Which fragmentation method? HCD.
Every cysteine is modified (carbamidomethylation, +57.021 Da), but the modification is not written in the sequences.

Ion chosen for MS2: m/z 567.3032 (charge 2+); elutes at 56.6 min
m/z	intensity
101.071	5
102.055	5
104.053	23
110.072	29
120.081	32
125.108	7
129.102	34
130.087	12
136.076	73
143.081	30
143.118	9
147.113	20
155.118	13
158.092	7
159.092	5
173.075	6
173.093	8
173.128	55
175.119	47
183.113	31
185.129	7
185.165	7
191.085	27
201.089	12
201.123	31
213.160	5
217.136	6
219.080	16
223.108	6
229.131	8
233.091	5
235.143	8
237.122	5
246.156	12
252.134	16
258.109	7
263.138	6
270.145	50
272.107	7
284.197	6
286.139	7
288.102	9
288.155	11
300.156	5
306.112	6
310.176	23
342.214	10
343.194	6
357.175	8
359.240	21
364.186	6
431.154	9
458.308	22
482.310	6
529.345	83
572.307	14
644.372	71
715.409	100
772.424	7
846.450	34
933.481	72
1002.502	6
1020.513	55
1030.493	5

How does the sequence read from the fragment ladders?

The neutral mass is 1132.592 Da for the 2+ precursor at m/z 567.3032.

The y series is read from the C-terminus and starts from water plus a proton (19.018):
y1 175.119: +156.101 = R
y2 246.156: +71.037 = A
y3 359.240: +113.084 = L/I
y4 458.308: +99.068 = V
y5 529.345: +71.037 = A
y6 644.372: +115.027 = D
y7 715.409: +71.037 = A
y8 846.450: +131.041 = M
y9 933.481: +87.031 = S
y10 1020.513: +87.032 = S
The gap from the last y ion to the whole peptide (MH+) is 113.09, which corresponds to L/I

b ions: N-terminus first, starting mass one proton (1.007):
b2 201.123: +200.116 = possibly L/I + S, or T + V
b3 288.155: +87.032 = S

The matching peptide is LSSMADAVLAR; 1132.591 Da is its calculated mass. The masses do not tell L from I, so that choice is not read from the ladders.

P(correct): 0.99
Fragment ions:
imm. M: 104.05
y1-NH3: 158.09
a2: 173.13
y1: 175.12
b2-H2O: 183.11
int LA: 185.13
int VL-CO: 185.17
int SM-CO: 191.09
b2: 201.12
int VL: 213.16
int SM: 219.08
y2-NH3: 229.13
y2: 246.16
int ADA: 258.11
b3-H2O: 270.15
int AVL: 284.20
int DAV: 286.14
int SSM-H2O: 288.10
b3: 288.16
int SSM: 306.11
y3-NH3: 342.21
int ADAV: 357.18
y3: 359.24
y4: 458.31
y5: 529.35
y6: 644.37
y7: 715.41
y8: 846.45
y9: 933.48
y10-H2O: 1002.50
y10: 1020.51